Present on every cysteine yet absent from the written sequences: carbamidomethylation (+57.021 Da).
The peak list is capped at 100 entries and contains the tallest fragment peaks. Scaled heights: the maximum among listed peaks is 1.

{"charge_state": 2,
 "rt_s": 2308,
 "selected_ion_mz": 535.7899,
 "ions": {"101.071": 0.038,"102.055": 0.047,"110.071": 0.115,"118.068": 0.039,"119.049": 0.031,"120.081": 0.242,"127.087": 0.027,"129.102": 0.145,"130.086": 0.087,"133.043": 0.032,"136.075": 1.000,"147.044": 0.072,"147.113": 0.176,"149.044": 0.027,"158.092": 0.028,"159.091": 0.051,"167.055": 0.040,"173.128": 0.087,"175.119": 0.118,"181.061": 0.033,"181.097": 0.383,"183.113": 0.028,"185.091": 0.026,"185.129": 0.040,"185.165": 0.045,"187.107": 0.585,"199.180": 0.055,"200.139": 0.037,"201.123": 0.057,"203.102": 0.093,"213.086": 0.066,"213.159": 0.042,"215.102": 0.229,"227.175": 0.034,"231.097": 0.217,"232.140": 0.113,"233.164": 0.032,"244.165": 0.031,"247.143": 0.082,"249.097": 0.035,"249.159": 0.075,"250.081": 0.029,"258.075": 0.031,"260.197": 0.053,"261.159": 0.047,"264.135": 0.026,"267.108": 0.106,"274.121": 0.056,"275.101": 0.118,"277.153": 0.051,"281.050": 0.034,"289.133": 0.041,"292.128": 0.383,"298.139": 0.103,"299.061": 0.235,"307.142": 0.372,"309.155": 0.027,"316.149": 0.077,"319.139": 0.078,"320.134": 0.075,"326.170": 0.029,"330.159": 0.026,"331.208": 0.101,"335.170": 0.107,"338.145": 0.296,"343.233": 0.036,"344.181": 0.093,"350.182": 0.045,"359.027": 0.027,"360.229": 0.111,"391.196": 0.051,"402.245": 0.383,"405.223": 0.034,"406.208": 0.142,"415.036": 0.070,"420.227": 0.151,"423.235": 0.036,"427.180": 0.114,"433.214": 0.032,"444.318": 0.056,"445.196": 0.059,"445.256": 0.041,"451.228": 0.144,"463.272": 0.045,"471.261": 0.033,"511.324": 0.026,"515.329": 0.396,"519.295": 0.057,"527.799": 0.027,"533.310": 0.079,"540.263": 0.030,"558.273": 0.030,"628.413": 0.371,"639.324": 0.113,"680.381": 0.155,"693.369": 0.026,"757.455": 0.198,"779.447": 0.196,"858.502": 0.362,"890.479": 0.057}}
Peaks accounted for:
y1	147.113
y2	307.142
y3	420.227
y4	533.310
y5	680.381
y6	779.447
b2	292.128
b3	391.196
y1-18	129.102
y1-17	130.086
y2-18	289.133
y7-17	890.479
b2-18	274.121
b2-17	275.101
a2	264.135
internal VFL	360.229
immonium Q	101.071
immonium F	120.081
immonium C(cam)	133.043
immonium Y	136.075
Putative IDs:
- YQVFLICK (secure, 99%)
PTMs: only the fixed ones; Chemical formula: C51H79N11O12S; Calculated mass: 1069.5630 Da; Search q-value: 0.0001; Order not fixed by the main ion series: Y1-Q2

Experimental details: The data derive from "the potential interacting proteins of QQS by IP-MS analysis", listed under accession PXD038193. This one is from Arabidopsis thaliana. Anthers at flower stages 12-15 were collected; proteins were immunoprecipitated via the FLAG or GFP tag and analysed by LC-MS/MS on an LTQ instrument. The sample: material: anthers; time: flower stage 12-15; genotype: QQS overexpression (35S:QQS-GFP); extract: anti-GFP immunoprecipitation. The peptides come from proteins digested with trypsin. The peptide ions were fragmented by HCD; the mass spectrometer was LTQ.